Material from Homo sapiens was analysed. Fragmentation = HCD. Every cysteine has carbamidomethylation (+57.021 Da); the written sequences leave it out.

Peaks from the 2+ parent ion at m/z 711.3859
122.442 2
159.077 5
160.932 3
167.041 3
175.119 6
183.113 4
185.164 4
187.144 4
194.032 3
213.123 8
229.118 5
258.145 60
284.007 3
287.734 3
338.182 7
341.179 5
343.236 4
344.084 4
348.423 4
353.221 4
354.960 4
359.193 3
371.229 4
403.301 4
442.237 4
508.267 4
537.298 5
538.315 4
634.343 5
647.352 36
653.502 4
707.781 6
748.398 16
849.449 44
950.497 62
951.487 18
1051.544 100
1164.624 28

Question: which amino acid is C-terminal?
Arginine, symbol R.

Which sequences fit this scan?
TGVITTTTPFLDR
Probability: 99%
Lower-ranked matches: -

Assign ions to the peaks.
{"y1+": 175.119, "y5+": 647.352, "y6+": 748.398, "y7+": 849.449, "y8+": 950.497, "y9+": 1051.544, "y10+": 1164.624, "b2+": 159.077, "b3+": 258.145, "b4+": 371.229, "b4-H2O+": 353.221, "a4+": 343.236, "int(LD)": 229.118}

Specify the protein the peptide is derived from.
Desmocollin-1 (DSC1, Q08554), residues 300 to 312.